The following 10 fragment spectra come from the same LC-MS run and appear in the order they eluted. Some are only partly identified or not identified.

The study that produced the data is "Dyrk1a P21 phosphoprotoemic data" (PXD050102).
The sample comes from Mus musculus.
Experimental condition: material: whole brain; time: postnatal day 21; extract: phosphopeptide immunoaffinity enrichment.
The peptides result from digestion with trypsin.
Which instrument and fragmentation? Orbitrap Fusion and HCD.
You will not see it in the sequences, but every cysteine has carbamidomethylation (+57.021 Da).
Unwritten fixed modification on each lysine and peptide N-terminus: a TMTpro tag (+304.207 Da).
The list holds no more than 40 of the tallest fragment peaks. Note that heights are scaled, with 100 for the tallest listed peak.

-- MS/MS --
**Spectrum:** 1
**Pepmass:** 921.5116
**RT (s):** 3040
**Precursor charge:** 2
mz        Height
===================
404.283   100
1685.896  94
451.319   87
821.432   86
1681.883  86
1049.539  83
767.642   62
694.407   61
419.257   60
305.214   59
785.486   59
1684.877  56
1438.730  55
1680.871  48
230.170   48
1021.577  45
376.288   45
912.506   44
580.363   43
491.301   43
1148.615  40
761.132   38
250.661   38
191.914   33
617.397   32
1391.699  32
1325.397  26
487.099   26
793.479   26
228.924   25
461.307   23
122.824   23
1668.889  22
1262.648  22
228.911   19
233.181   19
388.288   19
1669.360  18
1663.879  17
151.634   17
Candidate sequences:
* VGGTSDVEVNEK [secure, 99%]
Monoisotopic mass: 1841.0028 Da
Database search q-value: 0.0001
Organism: Mus musculus
Peak annotations: 305.214 cleaved tag | 376.288 a1 | 404.283 b1 | 451.319 y1 | 461.307 b2 | 580.363 y2 | 694.407 y3 | 793.479 y4 | 821.432 b6 | 912.506 precursor-H2O++ | 1021.577 y6 | 1049.539 b8 | 1148.615 b9 | 1262.648 b10 | 1391.699 b11 | 1438.730 y11

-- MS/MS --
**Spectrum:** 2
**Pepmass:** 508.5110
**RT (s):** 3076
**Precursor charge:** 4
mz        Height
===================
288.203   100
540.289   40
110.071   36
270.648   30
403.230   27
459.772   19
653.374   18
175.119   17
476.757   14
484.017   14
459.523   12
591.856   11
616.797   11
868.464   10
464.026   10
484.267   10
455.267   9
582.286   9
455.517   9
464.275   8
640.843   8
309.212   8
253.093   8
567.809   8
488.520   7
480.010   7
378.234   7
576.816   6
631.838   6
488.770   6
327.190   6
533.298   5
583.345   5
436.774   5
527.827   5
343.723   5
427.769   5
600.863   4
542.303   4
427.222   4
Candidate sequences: no confident match

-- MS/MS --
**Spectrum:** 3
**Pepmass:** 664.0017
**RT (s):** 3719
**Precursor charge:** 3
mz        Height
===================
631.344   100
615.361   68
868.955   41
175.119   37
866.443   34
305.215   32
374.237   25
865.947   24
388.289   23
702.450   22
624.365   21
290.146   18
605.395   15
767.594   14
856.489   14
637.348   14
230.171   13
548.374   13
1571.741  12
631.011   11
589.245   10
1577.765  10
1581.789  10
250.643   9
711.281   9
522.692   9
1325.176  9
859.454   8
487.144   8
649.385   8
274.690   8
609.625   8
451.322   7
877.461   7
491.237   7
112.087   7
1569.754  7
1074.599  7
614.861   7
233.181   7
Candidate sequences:
* NS(ph)ATFKSFEDR [outside chance, 20%]
* NSAT(ph)FKSFEDR [outside chance, 5%]
* NSATFKS(ph)FEDR [outside chance, 5%]
* other [favoured, 70%]
The site of the modification is ambiguous.
Peak annotations (top candidate): 112.087 imm(R-NH3) | 175.119 y1 | 290.146 y2 | 305.215 cleaved tag | 631.344 precursor-H3PO4+++ | 859.454 b10-H3PO4++ | 1571.741 y10

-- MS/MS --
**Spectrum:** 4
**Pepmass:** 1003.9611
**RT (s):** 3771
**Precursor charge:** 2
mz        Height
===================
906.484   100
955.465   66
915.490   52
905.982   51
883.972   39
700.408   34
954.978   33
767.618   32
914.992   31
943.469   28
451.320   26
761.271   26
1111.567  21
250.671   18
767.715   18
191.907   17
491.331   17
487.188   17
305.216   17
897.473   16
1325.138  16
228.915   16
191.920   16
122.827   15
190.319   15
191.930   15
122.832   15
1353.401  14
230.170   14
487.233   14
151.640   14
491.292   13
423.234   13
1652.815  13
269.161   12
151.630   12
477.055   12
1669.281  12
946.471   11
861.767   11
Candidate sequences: none found

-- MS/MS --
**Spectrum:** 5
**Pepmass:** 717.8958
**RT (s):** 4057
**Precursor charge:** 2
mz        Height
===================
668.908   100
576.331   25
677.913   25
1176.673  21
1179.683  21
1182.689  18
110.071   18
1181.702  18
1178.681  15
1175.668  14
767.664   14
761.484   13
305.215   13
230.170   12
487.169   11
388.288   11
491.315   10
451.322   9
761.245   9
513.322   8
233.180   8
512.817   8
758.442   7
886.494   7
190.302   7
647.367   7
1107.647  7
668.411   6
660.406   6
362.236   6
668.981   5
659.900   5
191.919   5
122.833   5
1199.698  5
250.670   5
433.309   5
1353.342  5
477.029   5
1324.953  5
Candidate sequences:
* GVDLS(ph)QK [favoured, 65%]
* other [outside chance, 35%]
Peak annotations: 305.215 cleaved tag | 362.236 b1 | 433.309 a2 | 451.322 y1 | 576.331 b3 | 668.908 precursor-H3PO4++ | 758.442 b5-H3PO4 | 761.484 y4-H3PO4 | 886.494 b6-H3PO4

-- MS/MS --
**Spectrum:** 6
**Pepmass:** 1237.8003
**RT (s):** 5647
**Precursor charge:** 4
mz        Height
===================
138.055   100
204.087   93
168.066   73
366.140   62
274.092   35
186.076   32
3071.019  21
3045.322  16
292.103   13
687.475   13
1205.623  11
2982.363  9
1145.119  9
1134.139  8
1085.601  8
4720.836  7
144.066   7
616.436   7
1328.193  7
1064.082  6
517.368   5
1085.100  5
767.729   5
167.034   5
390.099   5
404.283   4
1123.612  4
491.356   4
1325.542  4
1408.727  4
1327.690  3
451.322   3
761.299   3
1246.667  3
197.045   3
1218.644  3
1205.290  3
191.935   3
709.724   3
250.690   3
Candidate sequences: no confident match

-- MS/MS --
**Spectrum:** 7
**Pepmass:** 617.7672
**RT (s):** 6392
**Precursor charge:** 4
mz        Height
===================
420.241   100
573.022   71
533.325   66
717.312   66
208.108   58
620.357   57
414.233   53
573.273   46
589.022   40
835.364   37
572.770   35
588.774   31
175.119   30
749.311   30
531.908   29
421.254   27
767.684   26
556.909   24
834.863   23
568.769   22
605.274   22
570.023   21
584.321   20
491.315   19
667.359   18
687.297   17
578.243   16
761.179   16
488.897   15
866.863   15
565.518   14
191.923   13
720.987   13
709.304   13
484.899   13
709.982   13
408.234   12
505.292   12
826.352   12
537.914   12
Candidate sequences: unassigned

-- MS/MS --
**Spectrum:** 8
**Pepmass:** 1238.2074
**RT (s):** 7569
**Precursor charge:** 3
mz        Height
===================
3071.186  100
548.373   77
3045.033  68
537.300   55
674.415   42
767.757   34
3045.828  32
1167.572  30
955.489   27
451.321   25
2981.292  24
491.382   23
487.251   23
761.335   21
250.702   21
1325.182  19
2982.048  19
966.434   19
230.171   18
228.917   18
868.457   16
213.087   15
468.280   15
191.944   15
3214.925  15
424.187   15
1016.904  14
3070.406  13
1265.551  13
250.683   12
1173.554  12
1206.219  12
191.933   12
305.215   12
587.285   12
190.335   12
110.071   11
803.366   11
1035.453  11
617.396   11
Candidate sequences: no confident match

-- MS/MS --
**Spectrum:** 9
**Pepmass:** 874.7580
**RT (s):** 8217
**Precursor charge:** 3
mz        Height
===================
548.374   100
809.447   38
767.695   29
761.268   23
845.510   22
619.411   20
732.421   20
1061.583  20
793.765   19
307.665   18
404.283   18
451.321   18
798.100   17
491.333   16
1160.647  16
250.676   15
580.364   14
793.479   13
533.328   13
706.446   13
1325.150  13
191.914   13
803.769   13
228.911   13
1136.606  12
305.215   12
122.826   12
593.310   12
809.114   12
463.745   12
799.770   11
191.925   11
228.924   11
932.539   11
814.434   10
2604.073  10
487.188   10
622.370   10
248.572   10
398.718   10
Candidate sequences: unassigned

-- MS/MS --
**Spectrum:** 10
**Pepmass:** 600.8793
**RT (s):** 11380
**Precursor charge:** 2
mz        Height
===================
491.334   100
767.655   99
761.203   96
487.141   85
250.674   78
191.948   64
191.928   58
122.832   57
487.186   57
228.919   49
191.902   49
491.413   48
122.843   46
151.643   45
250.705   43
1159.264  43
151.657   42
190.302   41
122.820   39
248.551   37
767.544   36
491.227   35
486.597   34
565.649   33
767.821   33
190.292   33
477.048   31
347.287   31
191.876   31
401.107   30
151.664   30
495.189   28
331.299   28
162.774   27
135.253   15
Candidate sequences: no confident match